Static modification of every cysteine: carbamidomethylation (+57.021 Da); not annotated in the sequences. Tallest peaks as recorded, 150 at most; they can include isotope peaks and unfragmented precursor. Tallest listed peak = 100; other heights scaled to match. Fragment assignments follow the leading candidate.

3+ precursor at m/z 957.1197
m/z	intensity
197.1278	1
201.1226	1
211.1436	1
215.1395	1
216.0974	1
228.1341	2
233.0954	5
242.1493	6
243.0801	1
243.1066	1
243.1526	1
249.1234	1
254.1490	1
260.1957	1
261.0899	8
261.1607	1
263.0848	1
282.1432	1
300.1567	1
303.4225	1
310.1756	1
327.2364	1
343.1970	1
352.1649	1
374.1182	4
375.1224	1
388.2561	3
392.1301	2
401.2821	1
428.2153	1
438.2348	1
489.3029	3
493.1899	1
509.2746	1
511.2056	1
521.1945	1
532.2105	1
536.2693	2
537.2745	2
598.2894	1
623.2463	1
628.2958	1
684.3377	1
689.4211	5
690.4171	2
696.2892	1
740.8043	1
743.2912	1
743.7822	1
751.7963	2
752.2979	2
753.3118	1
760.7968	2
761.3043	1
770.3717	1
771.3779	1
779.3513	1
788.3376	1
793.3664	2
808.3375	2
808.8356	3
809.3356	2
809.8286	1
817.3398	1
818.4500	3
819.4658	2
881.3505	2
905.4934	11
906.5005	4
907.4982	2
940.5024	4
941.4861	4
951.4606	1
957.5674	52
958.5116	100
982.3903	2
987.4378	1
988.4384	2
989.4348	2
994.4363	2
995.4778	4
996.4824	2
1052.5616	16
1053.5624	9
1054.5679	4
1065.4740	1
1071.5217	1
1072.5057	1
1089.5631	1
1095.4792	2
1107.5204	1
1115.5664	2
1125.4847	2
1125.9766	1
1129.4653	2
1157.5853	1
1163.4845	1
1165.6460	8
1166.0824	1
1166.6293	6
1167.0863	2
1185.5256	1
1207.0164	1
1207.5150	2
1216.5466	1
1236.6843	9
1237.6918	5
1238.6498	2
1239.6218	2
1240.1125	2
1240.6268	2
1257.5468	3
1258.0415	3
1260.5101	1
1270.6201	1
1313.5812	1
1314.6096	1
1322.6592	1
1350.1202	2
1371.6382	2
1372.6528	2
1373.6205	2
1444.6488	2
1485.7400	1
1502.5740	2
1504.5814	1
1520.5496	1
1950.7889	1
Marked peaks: 260.1957 is y2 +IK | 388.2561 is y4 +GA | 489.3029 is y5 +T | 689.4211 is y7 +SL | 905.4934 is y9 +SE | 1052.5616 is y10 +F | 1165.6460 is y11 +I | 1236.6843 is y12 +A | 1115.5664 is y21^2+ | 1166.0824 is y22^2+ +T | 1239.6218 is y23^2+ +F | 261.0899 is b2 +EM | 392.1301 is b3 +M | 760.7968 is b13^2+ | 817.3398 is b14^2+ +I | 243.0801 is b2-18 | 374.1182 is b3-18 | 1502.5740 is b13-18 | 751.7963 is b13-18^2+ | 808.3375 is b14-18^2+ | 1125.4847 is b20-18^2+ | 233.0954 is a2 | 197.1278 is internal-LT-18 | 201.1226 is internal-SL | 215.1395 is internal-LT | 228.1341 is internal-NI | 242.1493 is internal-GAI | 243.1066 is internal-NQ | 249.1234 is internal-FT | 261.1607 is internal-IF | 343.1970 is internal-LTGA | 511.2056 is internal-MMFT | 243.1526 is internal-GAI iso1 | 375.1224 is b3-18 iso1 | 752.2979 is b13-18^2+ iso1 | 761.3043 is b13^2+ iso1 | 808.8356 is b14-18^2+ iso1 | 809.3356 is b14-18^2+ iso2 | 906.5005 is y9 iso1 | 907.4982 is y9 iso2 | 1053.5624 is y10 iso1 | 1054.5679 is y10 iso2 | 1125.9766 is b20-18^2+ iso1 | 1237.6918 is y12 iso1
Candidate peptides:
1. EMMFTSNQGHDQNIAIFSESLTGAIK 0.99
Chemical formula: C123H193N33O42S2
Theoretical neutral mass: 2868.3422 Da
Explained intensity: 33%
Bonds covered: 13 of 25
From protein: DUF4097 domain-containing protein (BATR1942_15440, A0ABM5M1I2)
Neutral mass: 2868.337 Da
Stretches of unproven order: E1-M2, S6-N13, S18-E19, S20-L21, G23-A24, I25-K26

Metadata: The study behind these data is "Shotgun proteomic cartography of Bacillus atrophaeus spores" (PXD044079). The analysed material came from Bacillus atrophaeus ATCC 9372. Recorded for this sample: strain: ATCC 9372; material: spores; extract: SDS-PAGE single band, trypsin digest. For digestion, trypsin was used. Data were collected on Q Exactive HF.